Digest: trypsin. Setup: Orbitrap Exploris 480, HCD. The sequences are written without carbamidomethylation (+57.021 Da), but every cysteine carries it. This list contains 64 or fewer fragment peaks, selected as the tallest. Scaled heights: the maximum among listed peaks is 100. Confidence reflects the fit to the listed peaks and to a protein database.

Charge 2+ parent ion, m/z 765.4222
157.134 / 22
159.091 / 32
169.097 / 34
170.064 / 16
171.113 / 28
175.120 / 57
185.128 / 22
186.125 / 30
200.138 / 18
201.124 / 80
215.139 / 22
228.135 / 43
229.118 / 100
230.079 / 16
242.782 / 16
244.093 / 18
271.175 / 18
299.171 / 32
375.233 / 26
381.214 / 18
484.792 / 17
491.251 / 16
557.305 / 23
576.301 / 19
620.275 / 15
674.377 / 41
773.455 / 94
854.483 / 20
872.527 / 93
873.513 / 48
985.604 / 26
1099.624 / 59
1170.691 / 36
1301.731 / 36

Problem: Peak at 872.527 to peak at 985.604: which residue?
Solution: Subtraction gives 113.077, which matches the residue mass of leucine or isoleucine (L/I) (113.084).

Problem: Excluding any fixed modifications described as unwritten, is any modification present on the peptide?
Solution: No.

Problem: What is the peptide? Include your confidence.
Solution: VEMANLVVALDSLR
Reliability: very high
Other candidates: none in contention

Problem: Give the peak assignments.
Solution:
mz,ion
157.134,internal AL-CO
171.113,internal VA
175.120,y1
185.128,internal AL
200.138,internal NL-CO
201.124,a2
228.135,internal NL
229.118,b2
271.175,y2-NH3
299.171,internal ANL
375.233,y3
484.792,y9-NH3^2
674.377,y6
773.455,y7
872.527,y8
985.604,y9
1170.691,y11
1301.731,y12

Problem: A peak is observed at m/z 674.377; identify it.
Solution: m/z 674.377 is due to y6, that is, the last 6 residues (ALDSLR), charge 1+.

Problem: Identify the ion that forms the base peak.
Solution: m/z 229.118 is assigned as b2, that is, the first 2 residues (VE), charge 1+.

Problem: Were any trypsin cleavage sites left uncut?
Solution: Zero.